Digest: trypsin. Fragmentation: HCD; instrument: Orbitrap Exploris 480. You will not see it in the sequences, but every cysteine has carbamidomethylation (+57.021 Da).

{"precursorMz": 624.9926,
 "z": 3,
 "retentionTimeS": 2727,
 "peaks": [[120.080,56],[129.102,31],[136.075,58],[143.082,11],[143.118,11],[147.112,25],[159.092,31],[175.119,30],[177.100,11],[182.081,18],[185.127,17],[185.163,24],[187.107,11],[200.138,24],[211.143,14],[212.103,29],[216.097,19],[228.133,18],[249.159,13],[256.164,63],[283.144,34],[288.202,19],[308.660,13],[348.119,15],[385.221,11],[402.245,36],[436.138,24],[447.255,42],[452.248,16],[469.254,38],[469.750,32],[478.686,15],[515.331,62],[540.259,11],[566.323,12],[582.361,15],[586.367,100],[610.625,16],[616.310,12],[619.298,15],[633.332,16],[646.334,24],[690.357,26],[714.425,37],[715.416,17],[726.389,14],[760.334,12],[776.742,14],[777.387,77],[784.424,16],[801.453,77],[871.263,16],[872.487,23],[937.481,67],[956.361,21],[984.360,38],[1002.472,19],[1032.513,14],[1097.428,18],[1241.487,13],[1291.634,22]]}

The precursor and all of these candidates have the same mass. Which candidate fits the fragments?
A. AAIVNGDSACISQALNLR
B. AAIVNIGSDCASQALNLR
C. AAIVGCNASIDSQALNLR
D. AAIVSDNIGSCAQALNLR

Candidate B, AAIVNIGSDCASQALNLR.

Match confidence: firm
Assigned peaks: 175.119 y1 +R; 288.202 y2 +L; 402.245 y3 +N; 515.331 y4 +L; 586.367 y5 +A; 714.425 y6 +Q; 801.453 y7 +S; 872.487 y8 +A; 1032.513 y9 +C; 143.082 b2 +AA; 256.164 b3 +I; 582.361 b6 +VNI; 385.221 y3-NH3; 784.424 y7-NH3; 452.248 b5-NH3